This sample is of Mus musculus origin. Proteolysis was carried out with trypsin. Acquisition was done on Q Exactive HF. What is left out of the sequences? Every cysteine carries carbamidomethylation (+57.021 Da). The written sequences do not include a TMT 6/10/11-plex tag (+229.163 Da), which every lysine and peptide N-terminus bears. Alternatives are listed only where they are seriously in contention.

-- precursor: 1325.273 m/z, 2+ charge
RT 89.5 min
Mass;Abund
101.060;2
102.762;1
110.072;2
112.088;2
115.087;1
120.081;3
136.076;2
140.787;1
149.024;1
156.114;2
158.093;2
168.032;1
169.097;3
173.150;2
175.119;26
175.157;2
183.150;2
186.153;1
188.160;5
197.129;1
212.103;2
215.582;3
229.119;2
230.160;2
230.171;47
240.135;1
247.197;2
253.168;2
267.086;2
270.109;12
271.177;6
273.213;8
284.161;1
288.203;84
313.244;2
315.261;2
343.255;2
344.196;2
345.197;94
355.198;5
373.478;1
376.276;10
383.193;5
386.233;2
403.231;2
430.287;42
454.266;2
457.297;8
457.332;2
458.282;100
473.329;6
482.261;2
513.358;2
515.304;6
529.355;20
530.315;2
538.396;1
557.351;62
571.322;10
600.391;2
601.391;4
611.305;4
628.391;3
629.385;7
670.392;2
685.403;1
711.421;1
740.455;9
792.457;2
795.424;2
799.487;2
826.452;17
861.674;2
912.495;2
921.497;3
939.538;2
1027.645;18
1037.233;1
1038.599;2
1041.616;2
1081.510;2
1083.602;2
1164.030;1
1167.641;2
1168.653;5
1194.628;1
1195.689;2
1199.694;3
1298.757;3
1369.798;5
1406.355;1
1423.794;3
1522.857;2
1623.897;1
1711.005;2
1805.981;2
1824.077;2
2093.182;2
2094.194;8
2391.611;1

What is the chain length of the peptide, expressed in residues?
Its length is 21 residues.

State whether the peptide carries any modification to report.
No, nothing to report.

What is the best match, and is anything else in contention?
DIVPGDIVEIAVGDKVPADIR
Confidence in the match: 99%
Runners-up: none in contention

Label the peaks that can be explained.
175.119 y1; 288.203 y2; 403.231 y3; 571.322 y5; 670.392 y6; 1027.645 y7; 1199.694 y9; 1298.757 y10; 1369.798 y11; 685.403 y11++; 1711.005 y14; 1824.077 y15; 2093.182 y18; 345.197 b1; 458.282 b2; 557.351 b3; 711.421 b5; 826.452 b6; 939.538 b7; 1038.599 b8; 1167.641 b9; 158.093 y1-NH3; 271.177 y2-NH3; 430.287 a2; 529.355 a3; 169.097 int. PA; 197.129 int. VP; 229.119 int. DI; 270.109 int. PGD; 383.193 int. PGDI; 457.332 int. KV; 482.261 int. PGDIV; 530.315 int. GDK; 611.305 int. PGDIVE; 629.385 int. VGDK; 112.088 immonium R-NH3; 230.171 tag ion

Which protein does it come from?
Sarcoplasmic/endoplasmic reticulum calcium ATPase 2 (Atp2a2, O55143), residues 144 to 164.

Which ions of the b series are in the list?
b1, b2, b3, b5, b6, b7, b8 and b9.

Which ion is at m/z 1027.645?
Assignment for m/z 1027.645: y7, i.e. the last 7 residues (KVPADIR), charge 1+.